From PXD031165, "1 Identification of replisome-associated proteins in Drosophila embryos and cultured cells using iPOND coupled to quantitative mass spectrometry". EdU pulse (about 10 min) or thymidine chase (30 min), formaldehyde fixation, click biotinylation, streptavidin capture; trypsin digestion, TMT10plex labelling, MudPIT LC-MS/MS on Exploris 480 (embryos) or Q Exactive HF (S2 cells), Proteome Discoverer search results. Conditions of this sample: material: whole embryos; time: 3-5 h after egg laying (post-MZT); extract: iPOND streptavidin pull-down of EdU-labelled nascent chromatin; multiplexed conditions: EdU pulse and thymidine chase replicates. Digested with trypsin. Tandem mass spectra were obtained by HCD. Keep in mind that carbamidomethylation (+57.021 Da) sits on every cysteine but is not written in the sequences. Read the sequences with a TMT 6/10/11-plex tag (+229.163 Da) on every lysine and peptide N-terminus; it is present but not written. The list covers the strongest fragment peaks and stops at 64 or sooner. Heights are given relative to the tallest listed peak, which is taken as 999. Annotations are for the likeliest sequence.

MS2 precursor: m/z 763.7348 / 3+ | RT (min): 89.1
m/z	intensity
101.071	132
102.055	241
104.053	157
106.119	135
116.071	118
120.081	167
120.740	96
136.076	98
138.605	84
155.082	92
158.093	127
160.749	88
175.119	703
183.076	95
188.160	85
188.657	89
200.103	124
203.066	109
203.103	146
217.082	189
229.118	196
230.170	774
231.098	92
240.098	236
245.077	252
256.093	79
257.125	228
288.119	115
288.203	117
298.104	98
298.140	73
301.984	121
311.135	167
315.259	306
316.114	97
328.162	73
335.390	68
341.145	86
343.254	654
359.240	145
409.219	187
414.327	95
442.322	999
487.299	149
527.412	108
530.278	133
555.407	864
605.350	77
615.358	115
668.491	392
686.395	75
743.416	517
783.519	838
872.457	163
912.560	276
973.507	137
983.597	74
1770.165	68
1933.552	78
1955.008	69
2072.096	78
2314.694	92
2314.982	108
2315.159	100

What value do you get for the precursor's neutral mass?
M = (m/z − 1.00728) × 3 = 2288.183 Da.

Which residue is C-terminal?
The residue is arginine (R).

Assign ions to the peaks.
175.119  y1 +R
288.203  y2 +L
359.240  y3 +A
487.299  y4 +Q
615.358  y5 +Q
686.395  y6 +A
743.416  y7 +G
872.457  y8 +E
973.507  y9 +T
343.254  b1 +I
442.322  b2 +V
555.407  b3 +I
668.491  b4 +L
783.519  b5 +D
912.560  b6 +E
983.597  b7 +A
158.093  y1-NH3
315.259  a1
414.327  a2
527.412  a3
200.103  AQ internal
203.066  DS internal
203.103  TE-CO internal
217.082  DE-CO internal
229.118  LD internal
231.098  TE internal
245.077  DE internal
257.125  QQ internal
288.119  TEG internal
298.104  DEA-H2O internal
316.114  DEA internal
328.162  AQQ internal
101.071  imm. Q
102.055  imm. E
104.053  imm. M
230.170  intact tag

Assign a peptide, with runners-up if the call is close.
IVILDEADSMTEGAQQALR
Certainty: 99%

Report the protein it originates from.
Replication factor C subunit 2 (RfC4, P53034), residues 117 to 135.

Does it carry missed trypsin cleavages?
Zero.